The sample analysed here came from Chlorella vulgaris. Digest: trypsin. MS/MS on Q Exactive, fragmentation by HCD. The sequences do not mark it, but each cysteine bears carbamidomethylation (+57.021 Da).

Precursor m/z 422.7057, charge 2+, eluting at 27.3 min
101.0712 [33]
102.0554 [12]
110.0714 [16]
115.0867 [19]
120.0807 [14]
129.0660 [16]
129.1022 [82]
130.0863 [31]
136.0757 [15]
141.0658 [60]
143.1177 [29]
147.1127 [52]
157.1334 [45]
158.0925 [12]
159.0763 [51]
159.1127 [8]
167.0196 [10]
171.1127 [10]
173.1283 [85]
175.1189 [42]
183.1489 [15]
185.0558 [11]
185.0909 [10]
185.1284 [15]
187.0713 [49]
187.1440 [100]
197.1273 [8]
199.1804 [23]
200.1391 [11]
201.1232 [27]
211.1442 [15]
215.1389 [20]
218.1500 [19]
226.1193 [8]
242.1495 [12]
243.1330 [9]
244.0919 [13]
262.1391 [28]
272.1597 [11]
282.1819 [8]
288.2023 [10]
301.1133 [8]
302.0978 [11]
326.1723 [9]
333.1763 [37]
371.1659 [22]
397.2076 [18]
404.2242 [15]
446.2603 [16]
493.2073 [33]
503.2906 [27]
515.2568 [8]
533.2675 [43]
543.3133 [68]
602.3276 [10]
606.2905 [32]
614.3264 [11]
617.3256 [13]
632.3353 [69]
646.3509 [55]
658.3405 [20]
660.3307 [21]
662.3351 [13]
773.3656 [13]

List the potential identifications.
ADDPLADK [99%]

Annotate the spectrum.
y1-H2O 129.10
y1-NH3 130.09
y1 147.11
a2 159.08
b2 187.07
y2 262.14
y5(2+) 272.16
internal-PLA 282.18
b3 302.10
internal-DPL 326.17
y3 333.18
internal-DPLA 397.21
y4 446.26
y5 543.31
y6 658.34
y7 773.37

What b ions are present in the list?
b2 and b3.

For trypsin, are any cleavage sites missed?
The peptide contains none.